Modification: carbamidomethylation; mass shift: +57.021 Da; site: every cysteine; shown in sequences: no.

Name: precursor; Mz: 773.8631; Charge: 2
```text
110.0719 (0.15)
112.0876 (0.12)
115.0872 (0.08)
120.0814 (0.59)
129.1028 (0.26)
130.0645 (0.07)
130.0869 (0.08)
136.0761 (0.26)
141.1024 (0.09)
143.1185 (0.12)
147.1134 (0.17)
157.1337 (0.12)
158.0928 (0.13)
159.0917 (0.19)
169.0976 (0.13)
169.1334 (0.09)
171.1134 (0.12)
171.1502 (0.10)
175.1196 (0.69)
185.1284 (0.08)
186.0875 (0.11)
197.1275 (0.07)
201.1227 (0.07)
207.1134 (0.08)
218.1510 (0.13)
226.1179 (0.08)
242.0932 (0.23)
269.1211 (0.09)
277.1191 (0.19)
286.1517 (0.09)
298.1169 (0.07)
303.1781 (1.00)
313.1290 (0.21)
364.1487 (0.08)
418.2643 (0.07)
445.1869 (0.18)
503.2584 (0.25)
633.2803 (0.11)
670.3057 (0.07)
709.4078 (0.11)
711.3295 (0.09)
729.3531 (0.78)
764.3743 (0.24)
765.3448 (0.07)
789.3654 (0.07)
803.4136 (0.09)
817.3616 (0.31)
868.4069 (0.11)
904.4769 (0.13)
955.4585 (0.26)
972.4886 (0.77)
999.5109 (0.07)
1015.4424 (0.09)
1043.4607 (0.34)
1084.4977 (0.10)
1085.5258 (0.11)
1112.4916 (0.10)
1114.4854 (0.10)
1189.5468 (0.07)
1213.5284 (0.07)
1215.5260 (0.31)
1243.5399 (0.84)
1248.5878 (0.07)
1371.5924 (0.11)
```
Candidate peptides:
#1 VAYTSENMYEAIR, fairly high
Elemental formula: C67H103N17O23S | Precursor error: -1.1 ppm | Explained intensity: 14% | Cleavages seen: 3 of 12 | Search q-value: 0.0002 | Protein: D-aminopeptidase (dppA1, A0ABY3YVA2) | Location: 248-260 | Protein's organism: Streptomyces rimosus | Stretches of unproven order: V1-A2, Y3-N7, M8-I12
Ions assigned: imm R-17 (112.0876), imm Y (136.0761), a2 (143.1185), y1-17 (158.0928), b2 (171.1134), y1 (175.1196), y6-18 (764.3743), b7 (765.3448)

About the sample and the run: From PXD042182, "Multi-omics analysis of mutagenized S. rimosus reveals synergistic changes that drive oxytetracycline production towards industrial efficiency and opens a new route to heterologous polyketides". The sample was taken from Streptomyces rimosus subsp. rimosus. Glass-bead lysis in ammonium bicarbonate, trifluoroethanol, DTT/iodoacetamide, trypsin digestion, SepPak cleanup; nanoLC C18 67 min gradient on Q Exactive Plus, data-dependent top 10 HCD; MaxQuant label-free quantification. The sample: material: cells. Digest: trypsin. Fragments with a clear isotope pattern were recalculated as singly charged ions.